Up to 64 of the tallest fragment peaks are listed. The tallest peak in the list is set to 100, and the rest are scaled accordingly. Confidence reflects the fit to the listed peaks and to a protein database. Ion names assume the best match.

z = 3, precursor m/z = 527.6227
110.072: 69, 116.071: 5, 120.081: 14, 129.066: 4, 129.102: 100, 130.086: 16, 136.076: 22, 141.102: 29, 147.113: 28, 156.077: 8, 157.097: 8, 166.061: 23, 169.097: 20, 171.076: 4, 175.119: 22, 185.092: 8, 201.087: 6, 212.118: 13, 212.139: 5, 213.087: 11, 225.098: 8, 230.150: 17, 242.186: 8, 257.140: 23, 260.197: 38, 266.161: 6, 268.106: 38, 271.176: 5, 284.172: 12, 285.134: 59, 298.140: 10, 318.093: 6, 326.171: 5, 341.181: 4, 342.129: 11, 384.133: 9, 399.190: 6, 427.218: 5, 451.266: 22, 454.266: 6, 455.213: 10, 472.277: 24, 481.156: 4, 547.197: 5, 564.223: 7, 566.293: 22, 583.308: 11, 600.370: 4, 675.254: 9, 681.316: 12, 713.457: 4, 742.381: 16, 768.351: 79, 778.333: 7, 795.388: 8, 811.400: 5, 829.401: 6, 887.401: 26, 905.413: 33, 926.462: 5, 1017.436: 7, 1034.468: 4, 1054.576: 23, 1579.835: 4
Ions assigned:
ion	m/z
y1	147.113
y2	260.197
y4	472.277
y5	600.370
y6	713.457
y9	1054.576
b2	169.097
b3	298.140
b4	399.190
y1-H2O	129.102
y1-NH3	130.086
y2-H2O	242.186
y4-H2O	454.266
a2	141.102
Peptide: PAETKPEDLKPDLK
Conf.: very strong, 99%
Modified residues: none
Molecular formula: C70H117N17O24
Calculated mass: 1579.8457 Da
Precursor error: +0.3 ppm
Explained intensity: 30%
Bond coverage: 9 of 13
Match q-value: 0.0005
Measured neutral mass: 1579.846 Da
Residues the ladder does not order: P1-A2, P6-D8, P11-D12

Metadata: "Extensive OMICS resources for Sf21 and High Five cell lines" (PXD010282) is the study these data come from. Organisms in this study: Spodoptera frugiperda and Trichoplusia ni. Conditions of this sample: strain: Sf21; material: cells; extract: tryptic peptides, high pH reversed-phase prefractionated; method: MaxQuant Andromeda peak list, HCD FTMS. Digestion: trypsin. The software merged each recognised isotope cluster into one peak at charge 1.